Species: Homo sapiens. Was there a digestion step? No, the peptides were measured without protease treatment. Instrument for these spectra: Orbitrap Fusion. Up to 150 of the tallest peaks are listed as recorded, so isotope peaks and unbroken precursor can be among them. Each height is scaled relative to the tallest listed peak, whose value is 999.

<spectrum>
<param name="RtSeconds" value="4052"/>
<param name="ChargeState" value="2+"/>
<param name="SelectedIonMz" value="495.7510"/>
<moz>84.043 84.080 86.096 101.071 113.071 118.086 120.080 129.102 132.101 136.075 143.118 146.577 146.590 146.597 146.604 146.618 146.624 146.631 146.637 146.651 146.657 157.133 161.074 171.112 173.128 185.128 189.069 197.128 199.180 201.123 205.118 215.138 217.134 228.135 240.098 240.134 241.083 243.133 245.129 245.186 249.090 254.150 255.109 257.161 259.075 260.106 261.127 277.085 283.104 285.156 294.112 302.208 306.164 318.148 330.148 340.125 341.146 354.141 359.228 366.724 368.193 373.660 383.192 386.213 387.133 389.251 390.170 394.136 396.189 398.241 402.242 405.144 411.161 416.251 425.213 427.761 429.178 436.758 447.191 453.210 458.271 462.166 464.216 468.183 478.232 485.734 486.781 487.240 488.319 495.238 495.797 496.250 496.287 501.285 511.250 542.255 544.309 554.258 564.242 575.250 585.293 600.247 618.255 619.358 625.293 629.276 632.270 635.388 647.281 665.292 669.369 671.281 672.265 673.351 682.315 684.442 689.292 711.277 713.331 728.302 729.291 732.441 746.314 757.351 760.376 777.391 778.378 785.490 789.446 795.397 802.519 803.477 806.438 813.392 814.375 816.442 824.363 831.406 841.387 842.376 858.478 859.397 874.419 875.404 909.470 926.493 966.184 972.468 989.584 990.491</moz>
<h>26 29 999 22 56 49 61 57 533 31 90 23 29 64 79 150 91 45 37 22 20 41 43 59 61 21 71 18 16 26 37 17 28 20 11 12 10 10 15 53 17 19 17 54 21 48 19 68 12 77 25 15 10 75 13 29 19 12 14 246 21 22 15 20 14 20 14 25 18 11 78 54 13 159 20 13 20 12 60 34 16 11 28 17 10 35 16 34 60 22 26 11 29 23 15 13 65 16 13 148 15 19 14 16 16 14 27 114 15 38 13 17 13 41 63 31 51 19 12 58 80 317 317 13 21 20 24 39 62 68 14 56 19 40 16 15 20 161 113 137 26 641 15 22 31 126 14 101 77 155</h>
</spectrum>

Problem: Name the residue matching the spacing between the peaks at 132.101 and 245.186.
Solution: The gap comes to 113.085. The residue that fits is leucine or isoleucine (L/I), residue mass 113.084.

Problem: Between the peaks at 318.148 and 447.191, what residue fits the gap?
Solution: Delta = 129.043; match: glutamate (E) (residue mass 129.043).

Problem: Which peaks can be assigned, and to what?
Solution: 132.101 y1 +L; 245.186 y2 +L; 302.208 y3 +G; 359.228 y4 +G; 416.251 y5 +G; 544.309 y6 +Q; 673.351 y7 +E; 171.112 b2 +GL; 318.148 b3 +M[+15.9949]; 447.191 b4 +E; 575.250 b5 +Q; 632.270 b6 +G; 689.292 b7 +G; 746.314 b8 +G; 859.397 b9 +L; 254.150 b3-CH4SO; 383.192 b4-CH4SO; 429.178 b4-H2O; 511.250 b5-CH4SO; 625.293 b7-CH4SO; 671.281 b7-H2O; 672.265 b7-NH3; 682.315 b8-CH4SO; 728.302 b8-H2O; 729.291 b8-NH3; 795.397 b9-CH4SO; 841.387 b9-H2O; 842.376 b9-NH3; 143.118 a2; 831.406 a9; 487.240 precursor-NH3^2; 990.491 precursor; 228.135 internal GGL; 249.090 internal M[+15.9949]E-CO; 259.075 internal M[+15.9949]E-H2O; 261.127 internal LM[+15.9949]; 277.085 internal M[+15.9949]E; 285.156 internal GGGL; 387.133 internal M[+15.9949]EQ-H2O; 390.170 internal LM[+15.9949]E; 405.144 internal M[+15.9949]EQ; 462.166 internal M[+15.9949]EQG; 84.043 immonium E-H2O; 86.096 immonium L/I; 101.071 immonium Q

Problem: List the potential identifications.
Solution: GLM[+15.9949]EQGGGLL
Confidence: 99%

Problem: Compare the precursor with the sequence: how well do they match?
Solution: theoretical_mz=495.7499; error=+2.3 ppm.

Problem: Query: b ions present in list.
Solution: b2, b3, b4, b5, b6, b7, b8 and b9.